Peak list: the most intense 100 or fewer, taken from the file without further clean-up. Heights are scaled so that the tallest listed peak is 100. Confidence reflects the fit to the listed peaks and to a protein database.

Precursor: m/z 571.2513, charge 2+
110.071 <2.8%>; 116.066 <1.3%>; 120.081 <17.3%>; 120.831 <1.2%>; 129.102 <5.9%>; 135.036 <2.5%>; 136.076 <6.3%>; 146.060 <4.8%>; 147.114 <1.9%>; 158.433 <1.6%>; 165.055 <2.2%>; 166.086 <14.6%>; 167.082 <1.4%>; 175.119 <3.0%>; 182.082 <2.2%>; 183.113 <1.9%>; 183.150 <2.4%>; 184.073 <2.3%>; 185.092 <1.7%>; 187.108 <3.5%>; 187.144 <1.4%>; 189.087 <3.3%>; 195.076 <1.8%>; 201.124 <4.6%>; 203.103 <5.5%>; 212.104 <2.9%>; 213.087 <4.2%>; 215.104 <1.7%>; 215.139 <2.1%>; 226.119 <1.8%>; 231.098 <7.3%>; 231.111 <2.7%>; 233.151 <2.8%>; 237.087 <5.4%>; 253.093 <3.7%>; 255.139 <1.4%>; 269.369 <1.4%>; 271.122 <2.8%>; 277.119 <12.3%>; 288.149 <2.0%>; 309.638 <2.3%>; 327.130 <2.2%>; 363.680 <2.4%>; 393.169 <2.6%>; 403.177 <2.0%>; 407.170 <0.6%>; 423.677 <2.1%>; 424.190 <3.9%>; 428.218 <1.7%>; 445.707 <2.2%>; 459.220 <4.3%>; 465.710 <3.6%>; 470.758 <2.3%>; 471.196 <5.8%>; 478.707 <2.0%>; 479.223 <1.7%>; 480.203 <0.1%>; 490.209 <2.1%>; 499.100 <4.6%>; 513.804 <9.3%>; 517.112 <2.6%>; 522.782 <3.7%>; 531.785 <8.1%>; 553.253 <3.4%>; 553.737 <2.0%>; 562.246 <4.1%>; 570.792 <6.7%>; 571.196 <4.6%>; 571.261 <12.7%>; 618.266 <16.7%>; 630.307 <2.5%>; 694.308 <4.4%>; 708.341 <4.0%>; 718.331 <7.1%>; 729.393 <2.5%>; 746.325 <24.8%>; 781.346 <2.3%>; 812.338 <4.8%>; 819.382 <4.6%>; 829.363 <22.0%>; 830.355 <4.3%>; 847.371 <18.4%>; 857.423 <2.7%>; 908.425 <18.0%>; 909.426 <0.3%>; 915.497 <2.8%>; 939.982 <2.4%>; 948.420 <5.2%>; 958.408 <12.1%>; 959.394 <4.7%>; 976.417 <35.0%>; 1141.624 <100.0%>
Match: MRDSQQTEF (99%)
Elemental formula: C46H72N14O18S
Monoisotopic mass: 1140.4870 Da
Intensity explained: 39%
Source protein: NEDD4-binding protein 1 (N4BP1, O75113)
Taxon: Homo sapiens
Interpreted peaks: 976.417 = b8; 746.325 = b6; 829.363 = b7-H2O; 847.371 = b7; 120.081 = immonium F; 618.266 = b5; 166.086 = y1; 277.119 = y2-H2O; 958.408 = b8-H2O; 718.331 = a6; 948.420 = a8; 959.394 = b8-NH3; 819.382 = a7; 830.355 = b7-NH3; 562.246 = precursor-H2O^2+; 424.190 = b7^2+; 271.122 = b2-NH3; 309.638 = b5^2+; 490.209 = b4; 288.149 = b2; 403.177 = b3; 480.203 = b8-NH3^2+

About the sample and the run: Taxon: Homo sapiens. The experiment did not involve protease digestion of the sample. Analysis was carried out on Orbitrap Ascend.